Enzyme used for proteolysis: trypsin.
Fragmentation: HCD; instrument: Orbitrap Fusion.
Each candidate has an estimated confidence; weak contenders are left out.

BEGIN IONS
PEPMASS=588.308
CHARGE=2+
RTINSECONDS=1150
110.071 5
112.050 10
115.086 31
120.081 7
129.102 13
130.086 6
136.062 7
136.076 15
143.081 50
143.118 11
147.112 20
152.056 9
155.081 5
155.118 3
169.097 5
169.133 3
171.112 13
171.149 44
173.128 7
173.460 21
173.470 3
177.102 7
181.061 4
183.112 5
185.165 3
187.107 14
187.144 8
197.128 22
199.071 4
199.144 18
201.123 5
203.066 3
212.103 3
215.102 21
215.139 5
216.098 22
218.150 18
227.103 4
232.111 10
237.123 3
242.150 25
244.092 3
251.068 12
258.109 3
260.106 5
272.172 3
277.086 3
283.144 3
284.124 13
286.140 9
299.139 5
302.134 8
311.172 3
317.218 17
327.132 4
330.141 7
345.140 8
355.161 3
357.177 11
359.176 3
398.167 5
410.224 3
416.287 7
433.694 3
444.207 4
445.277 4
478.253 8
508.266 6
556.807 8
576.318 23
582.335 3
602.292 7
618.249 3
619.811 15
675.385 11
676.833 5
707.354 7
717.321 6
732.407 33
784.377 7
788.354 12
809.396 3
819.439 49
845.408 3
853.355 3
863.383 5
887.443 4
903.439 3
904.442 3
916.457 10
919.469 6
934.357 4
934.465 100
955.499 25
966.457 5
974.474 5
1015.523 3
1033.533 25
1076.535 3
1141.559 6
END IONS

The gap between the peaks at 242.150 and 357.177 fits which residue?
The two peaks differ by 115.027; this matches aspartate (D), residue mass 115.027.

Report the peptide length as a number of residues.
12 residues.

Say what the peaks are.
147.112 y1 +K; 218.150 y2 +A; 317.218 y3 +V; 416.287 y4 +V; 576.318 y5 +C(cam); 675.385 y6 +V; 732.407 y7 +G; 819.439 y8 +S; 410.224 y8^2; 934.465 y9 +D; 1033.533 y10 +V; 143.081 b2 +AA; 242.150 b3 +V; 357.177 b4 +D; 444.207 b5 +S; 129.102 y1-H2O; 130.086 y1-NH3; 201.123 y2-NH3; 916.457 y9-H2O; 1015.523 y10-H2O; 508.266 y10-H2O^2; 115.086 a2; 143.118 internal-AV-CO; 171.112 internal-AV; 171.149 internal-VV-CO; 187.107 internal-VD-CO; 199.144 internal-VV; 203.066 internal-DS; 215.102 internal-VD; 232.111 internal-VC(cam)-CO; 260.106 internal-VC(cam); 284.124 internal-VDS-H2O; 286.140 internal-AVD; 302.134 internal-VDS; 359.176 internal-VC(cam)V

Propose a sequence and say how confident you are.
- AAVDSGVC(cam)VVAK: firm, 99%

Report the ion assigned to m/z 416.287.
m/z 416.287 is identified as y4, representing the last 4 residues (VVAK), charge 1+.

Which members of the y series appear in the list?
y1, y2, y3, y4, y5, y6, y7, y8, y9 and y10.